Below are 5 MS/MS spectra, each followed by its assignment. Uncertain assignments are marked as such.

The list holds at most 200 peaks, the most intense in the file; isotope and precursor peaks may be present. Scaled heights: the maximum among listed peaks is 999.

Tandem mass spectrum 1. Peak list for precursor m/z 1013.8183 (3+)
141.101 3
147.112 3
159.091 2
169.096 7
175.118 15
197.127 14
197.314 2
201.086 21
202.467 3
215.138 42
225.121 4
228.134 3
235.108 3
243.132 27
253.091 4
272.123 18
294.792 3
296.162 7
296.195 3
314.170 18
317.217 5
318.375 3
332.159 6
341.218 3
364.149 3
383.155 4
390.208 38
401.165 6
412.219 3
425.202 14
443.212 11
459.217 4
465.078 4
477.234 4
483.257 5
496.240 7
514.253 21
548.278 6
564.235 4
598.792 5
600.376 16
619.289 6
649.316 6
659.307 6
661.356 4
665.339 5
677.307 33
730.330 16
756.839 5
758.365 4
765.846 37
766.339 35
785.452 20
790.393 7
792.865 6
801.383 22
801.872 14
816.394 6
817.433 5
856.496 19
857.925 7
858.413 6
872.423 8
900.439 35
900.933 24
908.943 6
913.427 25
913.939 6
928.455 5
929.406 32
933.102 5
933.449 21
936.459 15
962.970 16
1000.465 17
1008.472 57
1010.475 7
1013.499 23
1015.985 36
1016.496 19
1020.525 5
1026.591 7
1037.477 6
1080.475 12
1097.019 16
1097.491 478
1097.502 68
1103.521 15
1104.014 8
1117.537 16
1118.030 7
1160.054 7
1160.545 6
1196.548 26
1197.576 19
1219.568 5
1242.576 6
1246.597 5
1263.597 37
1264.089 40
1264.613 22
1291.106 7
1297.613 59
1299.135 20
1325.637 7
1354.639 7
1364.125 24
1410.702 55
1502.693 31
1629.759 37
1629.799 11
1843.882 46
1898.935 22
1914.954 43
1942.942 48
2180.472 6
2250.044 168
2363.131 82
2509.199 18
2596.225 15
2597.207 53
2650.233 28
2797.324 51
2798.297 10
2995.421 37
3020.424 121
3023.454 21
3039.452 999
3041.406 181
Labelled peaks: -
Sequences that fit: no reliable match

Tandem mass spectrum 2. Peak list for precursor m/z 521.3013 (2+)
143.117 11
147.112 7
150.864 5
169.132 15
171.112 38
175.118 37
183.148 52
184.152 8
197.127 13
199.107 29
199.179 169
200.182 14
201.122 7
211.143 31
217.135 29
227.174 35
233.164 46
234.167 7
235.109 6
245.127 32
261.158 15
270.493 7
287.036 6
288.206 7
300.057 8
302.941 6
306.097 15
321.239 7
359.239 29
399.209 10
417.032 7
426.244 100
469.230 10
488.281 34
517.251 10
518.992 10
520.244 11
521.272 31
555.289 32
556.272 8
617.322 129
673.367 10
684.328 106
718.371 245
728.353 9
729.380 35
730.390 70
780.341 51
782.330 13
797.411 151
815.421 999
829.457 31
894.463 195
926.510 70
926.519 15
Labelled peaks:
175.118 → y1 +R
359.239 → y3 +AL
488.281 → y4 +E
617.322 → y5 +E
718.371 → y6 +T
815.421 → y7 +P
227.174 → b2 +LI
797.411 → y7-H2O
399.209 → y7-H2O 2+
199.179 → a2
171.112 → internal-PT-CO
183.148 → internal-IP-CO
199.107 → internal-PT
211.143 → internal-IP
184.152 → internal-IP-CO isotope
200.182 → a2 isotope
Sequences that fit:
* LIPTEEALR, very high
Molecular formula: C46H80N12O15; Cleavages seen: 6 of 8; Protein: Plectin (PLEC, Q15149)

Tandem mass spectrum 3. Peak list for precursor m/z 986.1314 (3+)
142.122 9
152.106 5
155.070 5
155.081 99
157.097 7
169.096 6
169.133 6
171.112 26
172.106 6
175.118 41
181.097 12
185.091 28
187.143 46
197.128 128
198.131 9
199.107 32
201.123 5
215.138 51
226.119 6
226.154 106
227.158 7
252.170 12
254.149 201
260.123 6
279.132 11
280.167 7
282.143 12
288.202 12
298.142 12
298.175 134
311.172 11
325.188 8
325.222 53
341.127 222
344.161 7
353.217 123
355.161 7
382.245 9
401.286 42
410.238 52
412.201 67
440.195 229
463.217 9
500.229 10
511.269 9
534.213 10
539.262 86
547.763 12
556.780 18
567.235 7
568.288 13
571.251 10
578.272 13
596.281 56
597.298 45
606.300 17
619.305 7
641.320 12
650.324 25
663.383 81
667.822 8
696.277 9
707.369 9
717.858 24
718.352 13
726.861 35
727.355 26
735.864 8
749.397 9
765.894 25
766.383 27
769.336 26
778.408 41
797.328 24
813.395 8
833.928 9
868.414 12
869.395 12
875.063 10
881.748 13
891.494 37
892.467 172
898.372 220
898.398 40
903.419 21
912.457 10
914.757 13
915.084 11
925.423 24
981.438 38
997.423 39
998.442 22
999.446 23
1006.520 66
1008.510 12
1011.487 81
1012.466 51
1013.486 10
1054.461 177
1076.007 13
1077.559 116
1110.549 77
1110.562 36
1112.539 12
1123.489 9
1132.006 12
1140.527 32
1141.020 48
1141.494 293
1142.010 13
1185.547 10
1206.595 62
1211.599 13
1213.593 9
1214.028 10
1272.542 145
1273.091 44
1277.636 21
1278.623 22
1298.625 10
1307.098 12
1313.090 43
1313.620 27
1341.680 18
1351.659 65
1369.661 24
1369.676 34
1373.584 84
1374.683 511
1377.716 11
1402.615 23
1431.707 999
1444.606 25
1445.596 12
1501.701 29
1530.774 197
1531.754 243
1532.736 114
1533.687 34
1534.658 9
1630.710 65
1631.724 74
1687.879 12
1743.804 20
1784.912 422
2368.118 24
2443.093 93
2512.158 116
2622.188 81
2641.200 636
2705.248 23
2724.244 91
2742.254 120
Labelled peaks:
175.118 → y1 +R
288.202 → y2 +L
696.277 → y3 +C[Glutathione]
797.328 → y4 +T
898.372 → y5 +T
1054.461 → y7 +GV
1141.494 → y8 +S
571.251 → y8 2+
1272.542 → y9 +M
1373.584 → y10 +T
1444.606 → y11 +A
1630.710 → y13 +VS
1743.804 → y14 +L
1140.527 → y19 2+
2443.093 → y20 +Y
2641.200 → y22 +PT
2742.254 → y23 +T
914.757 → y23 3+
215.138 → b2 +LT
1213.593 → b11
1123.489 → y8-H2O
1132.006 → y19-NH3 2+
2724.244 → y23-H2O
197.128 → b2-H2O
298.175 → b3-H2O
833.928 → b16-H2O 2+
187.143 → a2
260.123 → internal-SAT
463.217 → internal-TPTY
198.131 → b2-H2O isotope
915.084 → y23 3+ isotope
1141.020 → y19 2+ isotope
1631.724 → y13 isotope
Sequences that fit:
* LTTPTYGDLNHLVSATMSGVTTC[Glutathione]LR, high
Molecular formula: C123H202N34O44S3; Cleavages seen: 16 of 24

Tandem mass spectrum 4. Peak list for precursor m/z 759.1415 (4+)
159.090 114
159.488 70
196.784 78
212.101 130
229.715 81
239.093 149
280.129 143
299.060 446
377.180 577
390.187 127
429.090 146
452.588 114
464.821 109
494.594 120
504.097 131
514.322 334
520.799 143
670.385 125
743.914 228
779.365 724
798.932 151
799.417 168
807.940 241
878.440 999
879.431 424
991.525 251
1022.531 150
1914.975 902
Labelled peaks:
280.129 → y2 +NF
377.180 → y3 +P
520.799 → y9 2+
779.365 → b7
390.187 → b7 2+
878.440 → b8 +V
991.525 → b9 +L
798.932 → y14-NH3 2+
212.101 → internal-PN
Sequences that fit:
* LGEHNIDVLEGNEQFINAAKIITHPNF, low

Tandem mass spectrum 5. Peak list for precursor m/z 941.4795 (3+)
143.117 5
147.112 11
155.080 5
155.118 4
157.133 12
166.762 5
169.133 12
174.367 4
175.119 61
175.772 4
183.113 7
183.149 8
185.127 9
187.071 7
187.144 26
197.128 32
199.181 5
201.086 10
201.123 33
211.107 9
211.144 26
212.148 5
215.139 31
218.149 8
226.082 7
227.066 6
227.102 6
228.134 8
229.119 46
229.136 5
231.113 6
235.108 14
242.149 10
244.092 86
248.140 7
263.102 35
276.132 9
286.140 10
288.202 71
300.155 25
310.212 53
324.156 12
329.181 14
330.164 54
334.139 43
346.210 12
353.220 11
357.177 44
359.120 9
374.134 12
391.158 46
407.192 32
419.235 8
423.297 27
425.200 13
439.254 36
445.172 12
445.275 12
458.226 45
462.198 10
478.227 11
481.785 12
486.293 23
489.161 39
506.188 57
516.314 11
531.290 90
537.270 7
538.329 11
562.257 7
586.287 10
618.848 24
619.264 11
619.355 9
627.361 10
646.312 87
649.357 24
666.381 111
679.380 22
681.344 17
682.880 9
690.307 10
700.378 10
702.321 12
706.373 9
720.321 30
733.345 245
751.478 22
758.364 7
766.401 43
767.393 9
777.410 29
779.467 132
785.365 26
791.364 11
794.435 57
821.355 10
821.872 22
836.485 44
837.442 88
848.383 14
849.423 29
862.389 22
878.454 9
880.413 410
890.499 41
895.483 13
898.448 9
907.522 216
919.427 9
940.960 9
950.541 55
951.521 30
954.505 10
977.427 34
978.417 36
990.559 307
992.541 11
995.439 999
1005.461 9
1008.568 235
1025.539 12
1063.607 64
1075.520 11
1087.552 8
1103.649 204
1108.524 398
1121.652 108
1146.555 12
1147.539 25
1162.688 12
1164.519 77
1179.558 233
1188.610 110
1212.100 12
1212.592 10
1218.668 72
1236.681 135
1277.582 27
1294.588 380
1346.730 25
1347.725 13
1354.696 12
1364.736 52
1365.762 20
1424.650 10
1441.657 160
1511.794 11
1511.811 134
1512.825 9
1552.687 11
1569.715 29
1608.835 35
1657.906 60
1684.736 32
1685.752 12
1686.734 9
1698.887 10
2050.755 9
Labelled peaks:
147.112 → y1 +K
218.149 → y2 +A
346.210 → y3 +Q
445.275 → y4 +V
516.314 → y5 +A
679.380 → y6 +Y
766.401 → y7 +S
837.442 → y8 +A
950.541 → y9 +L
1063.607 → y10 +L
1162.688 → y11 +V
1657.906 → y16
201.086 → b2 +EA
785.365 → b7
898.448 → b8 +I
1164.519 → b10 +YC
201.123 → y2-NH3
329.181 → y3-NH3
Sequences that fit:
* EAILNDEIYCPPETAVLLASYAVQAK picked at isotope +1, high
Molecular formula: C127H201N29O41S; Cleavages seen: 15 of 25; Protein: Radixin (RDX, P35241)

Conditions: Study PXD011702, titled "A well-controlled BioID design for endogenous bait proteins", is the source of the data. The biological source of the sample is Homo sapiens. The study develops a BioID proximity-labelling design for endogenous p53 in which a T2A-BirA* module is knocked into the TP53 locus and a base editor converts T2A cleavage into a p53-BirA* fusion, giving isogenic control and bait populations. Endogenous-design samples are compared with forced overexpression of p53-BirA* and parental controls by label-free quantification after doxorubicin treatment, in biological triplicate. Protein digestion was performed with trypsin. Acquisition instrument: Q Exactive. Charge deconvolution was applied to those fragments whose charge was readable.